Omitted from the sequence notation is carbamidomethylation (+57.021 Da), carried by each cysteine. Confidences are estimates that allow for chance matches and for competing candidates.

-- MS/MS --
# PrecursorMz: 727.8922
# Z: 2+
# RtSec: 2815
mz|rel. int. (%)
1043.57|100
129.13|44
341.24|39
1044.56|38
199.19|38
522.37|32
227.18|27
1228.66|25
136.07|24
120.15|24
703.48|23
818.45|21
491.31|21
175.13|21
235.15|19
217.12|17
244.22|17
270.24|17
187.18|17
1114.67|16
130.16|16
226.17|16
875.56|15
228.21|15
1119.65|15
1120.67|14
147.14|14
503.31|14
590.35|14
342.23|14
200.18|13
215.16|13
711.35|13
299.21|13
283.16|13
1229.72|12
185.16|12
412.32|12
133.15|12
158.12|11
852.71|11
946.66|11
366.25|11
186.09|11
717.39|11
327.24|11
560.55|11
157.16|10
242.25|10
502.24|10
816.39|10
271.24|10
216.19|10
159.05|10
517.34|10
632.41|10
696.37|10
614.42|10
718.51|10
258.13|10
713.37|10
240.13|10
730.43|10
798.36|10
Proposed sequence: LINAPQDLVGVCR (0.99)
PTMs: only the fixed ones
Molecular formula: C62H107N19O19S
Mass error: -0.9 ppm
Share of listed intensity explained: 43%
Bond coverage: 7 of 12
Protein: Uncharacterized protein (A0A913XSQ6)
Organism: Exaiptasia diaphana
Order not fixed by the main ion series: P5-Q6, V9-C12
Ions assigned: 175.13 (y_1); 590.35 (y_5); 703.48 (y_6); 818.45 (y_7); 1043.57 (y_9); 522.37 (y_9²⁺); 1114.67 (y_10); 1228.66 (y_11); 227.18 (b_2); 341.24 (b_3); 412.32 (b_4); 157.16 (y_1-H2O); 158.12 (y_1-NH3); 199.19 (a_2); 491.31 (y_4 or b_5-H2O); 946.66 (y_8 or b_9-H2O); 1044.56 (y_9 isotope); 1229.72 (y_11 isotope)

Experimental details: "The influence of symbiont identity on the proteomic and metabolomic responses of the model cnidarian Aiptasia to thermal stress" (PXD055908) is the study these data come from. Derived from Exaiptasia diaphana. The study asks how the identity of the dinoflagellate symbiont (native Breviolum minutum versus non-native Symbiodinium microadriaticum or Durusdinium trenchii) shapes the host proteome and metabolome response of the anemone Aiptasia to heat stress. Inoculated anemones were kept at control temperature or ramped to 32 °C, with 5 replicate jars per symbiont and temperature, and the host fraction was analysed. Recorded for this sample: material: host tissue fraction (symbionts removed). Peptides were generated by digestion with trypsin. Fragment spectra were generated by HCD and measured on Orbitrap Fusion Lumos. Expect fragment mass errors of up to 0.5 m/z.